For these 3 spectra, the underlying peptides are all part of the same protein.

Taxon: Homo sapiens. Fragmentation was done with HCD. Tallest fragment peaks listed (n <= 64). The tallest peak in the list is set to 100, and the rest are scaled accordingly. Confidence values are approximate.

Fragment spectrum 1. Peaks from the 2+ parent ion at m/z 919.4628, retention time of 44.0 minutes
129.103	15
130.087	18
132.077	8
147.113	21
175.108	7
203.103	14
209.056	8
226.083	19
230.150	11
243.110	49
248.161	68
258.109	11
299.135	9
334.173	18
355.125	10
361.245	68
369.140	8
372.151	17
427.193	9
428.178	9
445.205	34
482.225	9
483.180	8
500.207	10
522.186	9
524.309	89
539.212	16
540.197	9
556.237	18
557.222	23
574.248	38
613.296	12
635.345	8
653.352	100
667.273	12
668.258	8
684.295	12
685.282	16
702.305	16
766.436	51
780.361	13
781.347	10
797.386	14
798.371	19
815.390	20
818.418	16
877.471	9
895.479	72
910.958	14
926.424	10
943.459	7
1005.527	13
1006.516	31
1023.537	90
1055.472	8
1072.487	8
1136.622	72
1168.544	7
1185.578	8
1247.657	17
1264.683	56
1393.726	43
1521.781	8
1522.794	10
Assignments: 147.113 -> y1+, 248.161 -> y2+, 361.245 -> y3+, 524.309 -> y4+, 653.352 -> y5+, 766.436 -> y6+, 895.479 -> y7+, 1023.537 -> y8+, 1136.622 -> y9+, 1264.683 -> y10+, 1393.726 -> y11+, 1521.781 -> y12+, 818.418 -> y13++, 203.103 -> b2+, 445.205 -> b4+, 574.248 -> b5+, 702.305 -> b6+, 815.390 -> b7+, 1072.487 -> b9+, 1185.578 -> b10+, 129.103 -> y1-H2O+, 130.087 -> y1-NH3+, 230.150 -> y2-H2O+, 635.345 -> y5-H2O+, 877.471 -> y7-H2O+, 1005.527 -> y8-H2O+, 1006.516 -> y8-NH3+, 1247.657 -> y10-NH3+, 299.135 -> b3-H2O+, 427.193 -> b4-H2O+, 428.178 -> b4-NH3+, 556.237 -> b5-H2O+, 557.222 -> b5-NH3+, 684.295 -> b6-H2O+, 685.282 -> b6-NH3+, 797.386 -> b7-H2O+, 798.371 -> b7-NH3+, 926.424 -> b8-NH3+, 1055.472 -> b9-NH3+, 1168.544 -> b10-NH3+, 175.108 -> a2+, 910.958 -> precursor-NH3++, 243.110 -> int(NQ), 258.109 -> int(QE), 372.151 -> int(NQE), 500.207 -> int(NQEQ), 1522.794 -> y12+ M+1
Best candidate: TTNQEQLQEIEYLTK - near certain

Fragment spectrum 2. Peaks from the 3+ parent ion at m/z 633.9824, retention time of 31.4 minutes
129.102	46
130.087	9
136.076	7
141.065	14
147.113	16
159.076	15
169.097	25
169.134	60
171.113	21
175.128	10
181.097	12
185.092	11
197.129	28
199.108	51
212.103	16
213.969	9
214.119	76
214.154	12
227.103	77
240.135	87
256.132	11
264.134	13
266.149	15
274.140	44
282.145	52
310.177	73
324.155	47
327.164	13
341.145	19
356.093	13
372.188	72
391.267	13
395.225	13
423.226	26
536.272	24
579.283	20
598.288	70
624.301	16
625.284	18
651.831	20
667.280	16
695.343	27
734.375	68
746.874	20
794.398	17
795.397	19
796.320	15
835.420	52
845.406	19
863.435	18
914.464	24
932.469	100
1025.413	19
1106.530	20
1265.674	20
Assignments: 147.113 -> y1+, 310.177 -> y2+, 536.272 -> y4+, 734.375 -> y6+, 835.420 -> y7+, 932.469 -> y8+, 1106.530 -> y10+, 651.831 -> y12++, 159.076 -> b2+, 372.188 -> b4+, 598.288 -> b6+, 695.343 -> b7+, 794.398 -> b8+, 129.102 -> y1-H2O+, 130.087 -> y1-NH3+, 914.464 -> y8-H2O+, 141.065 -> b2-H2O+, 240.135 -> b3-H2O+, 863.435 -> b9-H2O+, 169.134 -> int(PV-CO), 171.113 -> int(PT-CO), 181.097 -> int(PT-H2O), 185.092 -> int(SP), 197.129 -> int(PV), 199.108 -> int(PT), 212.103 -> int(NP), 214.119 -> int(VN), 227.103 -> int(PE), 256.132 -> int(VSS-H2O), 274.140 -> int(VSS), 324.155 -> int(PEP), 341.145 -> int(NPE), 423.226 -> int(PEPV), 136.076 -> imm(Y)
Best candidate: ASVNPEPVSSPTTPPEYK - near certain

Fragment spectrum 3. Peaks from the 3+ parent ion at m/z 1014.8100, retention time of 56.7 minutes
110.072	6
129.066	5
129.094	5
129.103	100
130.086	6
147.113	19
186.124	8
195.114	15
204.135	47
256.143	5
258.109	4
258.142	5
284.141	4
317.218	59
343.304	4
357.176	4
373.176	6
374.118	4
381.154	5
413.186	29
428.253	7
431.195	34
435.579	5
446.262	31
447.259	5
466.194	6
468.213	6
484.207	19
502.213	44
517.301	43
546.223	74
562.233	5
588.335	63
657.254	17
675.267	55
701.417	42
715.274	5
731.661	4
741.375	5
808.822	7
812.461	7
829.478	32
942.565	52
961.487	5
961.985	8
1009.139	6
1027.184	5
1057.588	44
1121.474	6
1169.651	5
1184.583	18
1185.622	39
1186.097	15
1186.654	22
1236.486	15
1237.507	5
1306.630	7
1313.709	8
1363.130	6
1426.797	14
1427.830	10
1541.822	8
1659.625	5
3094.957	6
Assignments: 147.113 -> y1+, 204.135 -> y2+, 317.218 -> y3+, 446.262 -> y4+, 517.301 -> y5+, 588.335 -> y6+, 701.417 -> y7+, 829.478 -> y8+, 942.565 -> y9+, 1057.588 -> y10+, 1313.709 -> y12+, 1426.797 -> y13+, 1541.822 -> y14+, 961.487 -> y17++, 1184.583 -> y20++, 1306.630 -> y22++, 431.195 -> b3+, 546.223 -> b4+, 675.267 -> b5+, 1121.474 -> b8+, 1236.486 -> b9+, 808.822 -> b12++, 129.103 -> y1-H2O+, 130.086 -> y1-NH3+, 186.124 -> y2-H2O+, 428.253 -> y4-H2O+, 812.461 -> y8-NH3+, 284.141 -> b2-H2O+, 413.186 -> b3-H2O+, 657.254 -> b5-H2O+, 1009.139 -> precursor-NH3+++, 357.176 -> int(QDL), 374.118 -> int(EDE), 381.154 -> int(DHQ), 502.213 -> int(KEDE), 562.233 -> int(PWYD), 110.072 -> imm(H), 961.985 -> y17++ M+1
Best candidate: (+42.01)-MKEDEPWYDHQDLQQDLQLAAELGK - near certain

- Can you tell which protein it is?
  Cerebellar degeneration-related protein 2 (CDR2, Q01850).

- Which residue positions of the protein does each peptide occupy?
  MKEDEPWYDHQDLQQDLQLAAELGK (12-36), TTNQEQLQEIEYLTK (54-68), ASVNPEPVSSPTTPPEYK (406-423).

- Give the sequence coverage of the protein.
  The peptides include 58 of the 454 residues of the protein (13%).